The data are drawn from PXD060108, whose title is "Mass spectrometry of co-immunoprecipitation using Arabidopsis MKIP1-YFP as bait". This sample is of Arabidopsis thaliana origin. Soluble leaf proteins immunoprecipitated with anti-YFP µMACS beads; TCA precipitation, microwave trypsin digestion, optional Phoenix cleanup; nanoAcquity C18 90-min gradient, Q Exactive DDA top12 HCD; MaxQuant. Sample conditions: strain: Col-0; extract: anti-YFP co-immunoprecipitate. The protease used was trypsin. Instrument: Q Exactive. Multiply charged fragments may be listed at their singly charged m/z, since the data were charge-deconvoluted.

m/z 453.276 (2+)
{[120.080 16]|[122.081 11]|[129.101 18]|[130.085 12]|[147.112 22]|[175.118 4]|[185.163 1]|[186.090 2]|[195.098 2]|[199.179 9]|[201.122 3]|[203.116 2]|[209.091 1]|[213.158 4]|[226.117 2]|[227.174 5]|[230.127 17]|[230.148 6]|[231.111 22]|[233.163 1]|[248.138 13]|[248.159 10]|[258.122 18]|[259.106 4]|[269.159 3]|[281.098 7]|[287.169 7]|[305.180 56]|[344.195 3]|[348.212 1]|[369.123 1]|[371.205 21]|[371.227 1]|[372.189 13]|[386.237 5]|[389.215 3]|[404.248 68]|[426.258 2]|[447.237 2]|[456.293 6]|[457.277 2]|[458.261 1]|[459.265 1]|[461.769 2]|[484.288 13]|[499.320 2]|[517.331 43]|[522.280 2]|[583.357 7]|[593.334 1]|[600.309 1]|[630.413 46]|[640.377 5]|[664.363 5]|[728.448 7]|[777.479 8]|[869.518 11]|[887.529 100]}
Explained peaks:
| m/z | ion |
|---|---|
| 120.080 | imm. F |
| 129.101 | y1-H2O |
| 130.085 | y1-NH3 |
| 147.112 | y1 |
| 185.163 | internal-IV-CO |
| 199.179 | internal-LI-CO |
| 213.158 | internal-IV |
| 227.174 | internal-LI |
| 230.148 | y2-H2O |
| 248.138 | a2 |
| 248.159 | y2 |
| 258.122 | b2-H2O |
| 259.106 | b2-NH3 |
| 287.169 | y3-H2O |
| 305.180 | y3 |
| 371.205 | b3-H2O |
| 371.227 | internal-IVGT |
| 372.189 | b3-NH3 |
| 386.237 | y4-H2O |
| 389.215 | b3 |
| 404.248 | y4 |
| 484.288 | b4-H2O |
| 499.320 | y5-H2O |
| 517.331 | y5 |
| 583.357 | b5-H2O |
| 630.413 | y6 |
| 640.377 | b6-H2O |
| 777.479 | y7 |
Peptide candidates:
  QFLIVGTK (99%)
PTMs: none
Bond coverage: 7 of 7
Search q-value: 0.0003
Protein match: Small ribosomal subunit protein uS2c (rps2, P56797)
Species: Arabidopsis thaliana
Observed mass: 904.537 Da
Residues the ladder does not order: none